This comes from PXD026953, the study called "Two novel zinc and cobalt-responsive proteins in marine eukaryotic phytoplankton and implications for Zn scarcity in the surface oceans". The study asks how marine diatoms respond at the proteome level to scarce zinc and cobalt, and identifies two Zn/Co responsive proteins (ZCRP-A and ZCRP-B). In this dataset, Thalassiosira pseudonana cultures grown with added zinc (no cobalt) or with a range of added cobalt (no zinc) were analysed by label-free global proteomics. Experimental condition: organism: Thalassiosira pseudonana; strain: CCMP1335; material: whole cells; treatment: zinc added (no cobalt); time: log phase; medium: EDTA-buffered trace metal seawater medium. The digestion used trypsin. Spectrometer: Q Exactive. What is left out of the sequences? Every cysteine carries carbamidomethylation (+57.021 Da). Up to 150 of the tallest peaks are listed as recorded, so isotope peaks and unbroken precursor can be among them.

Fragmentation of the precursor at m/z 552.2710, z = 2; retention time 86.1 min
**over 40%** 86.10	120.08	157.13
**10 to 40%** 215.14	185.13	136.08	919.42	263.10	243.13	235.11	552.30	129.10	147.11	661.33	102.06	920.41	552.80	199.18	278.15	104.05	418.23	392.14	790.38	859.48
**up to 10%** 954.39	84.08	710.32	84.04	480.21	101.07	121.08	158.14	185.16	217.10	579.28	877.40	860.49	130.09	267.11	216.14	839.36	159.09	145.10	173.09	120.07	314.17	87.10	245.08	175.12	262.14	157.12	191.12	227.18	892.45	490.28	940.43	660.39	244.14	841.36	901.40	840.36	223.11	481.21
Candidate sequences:
1. ALEEGWGVDK	99%
Modifications: none; Theoretical neutral mass: 1102.5295 Da; Error: -1.8 ppm; Bond coverage: 6 of 9; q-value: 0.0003; Protein: Carbamoyl-phosphate synthase (glutamine-hydrolyzing) (THAPSDRAFT_24248, B8C8T5); Precursor neutral mass: 1102.527 Da; Stretches of unproven order: A1-L2, G5-W6, G7-V8
Annotated peaks:
imm(E-H2O): 84.04
imm(K-NH3): 84.08
imm(L/I): 86.10
imm(L/I) 13C: 87.10
imm(E): 102.06
y_1-H2O: 129.10
y_1-NH3: 130.09
y_1: 147.11
a_2: 157.13
a_2 13C: 158.14
imm(W): 159.09
b_2: 185.13
internal LE-CO: 215.14
internal LE-CO 13C: 216.14
internal LE: 243.13
internal LE 13C: 244.14
y_2: 262.14
b_3: 314.17
y_4: 418.23
y_6: 661.33
y_7: 790.38
y_8-H2O: 901.40
y_8: 919.42
y_8 13C: 920.41
Further peaks fit a co-eluting peptide: FDEMVSDMK [z=2] - b_2 263.10, y_2 278.15, b_3 392.14, y_4 480.21, y_5 579.28, y_6 710.32, y_7 839.36, y_8 954.39